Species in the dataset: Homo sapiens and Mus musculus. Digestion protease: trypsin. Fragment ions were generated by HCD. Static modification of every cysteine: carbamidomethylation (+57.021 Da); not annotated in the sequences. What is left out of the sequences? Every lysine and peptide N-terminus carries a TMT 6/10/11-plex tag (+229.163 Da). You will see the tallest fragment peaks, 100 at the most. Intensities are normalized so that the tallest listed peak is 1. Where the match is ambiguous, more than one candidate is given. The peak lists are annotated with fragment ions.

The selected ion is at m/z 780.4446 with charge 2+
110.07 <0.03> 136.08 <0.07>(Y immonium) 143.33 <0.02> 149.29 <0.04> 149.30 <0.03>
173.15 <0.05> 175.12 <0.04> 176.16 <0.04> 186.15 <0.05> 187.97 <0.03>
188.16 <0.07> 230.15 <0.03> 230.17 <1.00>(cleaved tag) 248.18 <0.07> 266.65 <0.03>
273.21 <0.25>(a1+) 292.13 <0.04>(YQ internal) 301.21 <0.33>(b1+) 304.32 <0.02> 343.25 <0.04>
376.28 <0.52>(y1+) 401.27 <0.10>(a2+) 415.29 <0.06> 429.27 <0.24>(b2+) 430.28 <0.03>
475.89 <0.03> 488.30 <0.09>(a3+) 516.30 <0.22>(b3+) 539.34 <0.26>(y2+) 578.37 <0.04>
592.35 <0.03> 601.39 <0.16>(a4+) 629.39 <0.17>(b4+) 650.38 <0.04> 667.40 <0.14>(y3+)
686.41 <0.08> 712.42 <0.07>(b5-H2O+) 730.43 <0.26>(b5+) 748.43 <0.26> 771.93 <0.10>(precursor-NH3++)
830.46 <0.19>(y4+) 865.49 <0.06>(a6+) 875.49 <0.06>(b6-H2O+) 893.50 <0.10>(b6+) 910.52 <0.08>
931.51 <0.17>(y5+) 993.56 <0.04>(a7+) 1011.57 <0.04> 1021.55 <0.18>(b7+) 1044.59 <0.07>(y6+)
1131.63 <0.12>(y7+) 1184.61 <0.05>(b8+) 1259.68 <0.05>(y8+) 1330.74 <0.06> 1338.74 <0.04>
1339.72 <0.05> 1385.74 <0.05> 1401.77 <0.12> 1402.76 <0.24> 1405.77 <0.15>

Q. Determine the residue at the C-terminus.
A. Residue: lysine (K).

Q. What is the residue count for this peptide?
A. Number of residues: 9.

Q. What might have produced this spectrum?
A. AQSLTYQYK
Confidence: 99%
Also possible: nothing close

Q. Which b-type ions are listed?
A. b1, b2, b3, b4, b5, b6, b7 and b8.

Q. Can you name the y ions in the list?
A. y1, y2, y3, y4, y5, y6, y7 and y8.